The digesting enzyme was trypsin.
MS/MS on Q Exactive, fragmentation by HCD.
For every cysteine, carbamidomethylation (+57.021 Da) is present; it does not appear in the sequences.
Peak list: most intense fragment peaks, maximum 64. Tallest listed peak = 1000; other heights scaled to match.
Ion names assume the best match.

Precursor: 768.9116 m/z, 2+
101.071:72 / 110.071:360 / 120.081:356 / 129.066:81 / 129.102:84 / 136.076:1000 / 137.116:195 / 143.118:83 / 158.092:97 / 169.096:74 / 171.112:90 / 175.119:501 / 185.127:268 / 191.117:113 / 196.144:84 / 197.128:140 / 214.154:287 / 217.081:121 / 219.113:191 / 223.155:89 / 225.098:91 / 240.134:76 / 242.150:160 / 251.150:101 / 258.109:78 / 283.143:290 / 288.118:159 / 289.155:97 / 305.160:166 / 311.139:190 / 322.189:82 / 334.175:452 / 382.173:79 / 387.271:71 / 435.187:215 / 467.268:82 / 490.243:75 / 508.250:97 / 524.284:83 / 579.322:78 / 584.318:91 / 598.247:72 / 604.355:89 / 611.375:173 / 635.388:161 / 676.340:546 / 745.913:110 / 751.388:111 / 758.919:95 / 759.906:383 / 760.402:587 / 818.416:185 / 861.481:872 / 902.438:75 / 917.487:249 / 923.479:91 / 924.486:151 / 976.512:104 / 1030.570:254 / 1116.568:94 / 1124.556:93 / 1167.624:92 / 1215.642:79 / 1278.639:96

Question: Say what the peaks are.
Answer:
- 175.119: y1 +R
- 322.189: y2 +F
- 635.388: y5 +TLV
- 861.481: y7 +PE
- 976.512: y8 +D
- 242.150: b2 +QI
- 676.340: b5 +YRD
- 902.438: b7 +PE
- 1116.568: b9 +TL
- 1215.642: b10 +V
- 158.092: y1-17
- 305.160: y2-17
- 1278.639: y10-17
- 101.071: a1
- 214.154: a2
- 759.906: prec-18(2+)
- 760.402: prec-17(2+)
- 120.081: Imm-F
- 136.076: Imm-Y

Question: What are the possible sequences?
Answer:
1. QIYRDPETLVFR, 0.99

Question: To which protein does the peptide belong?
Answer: TATA box-binding protein-associated factor RNA polymerase I subunit C (TAF1C, Q15572), residues 372 to 383.

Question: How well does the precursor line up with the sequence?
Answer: The calculated m/z comes out at 768.9121, for an error of -0.6 ppm.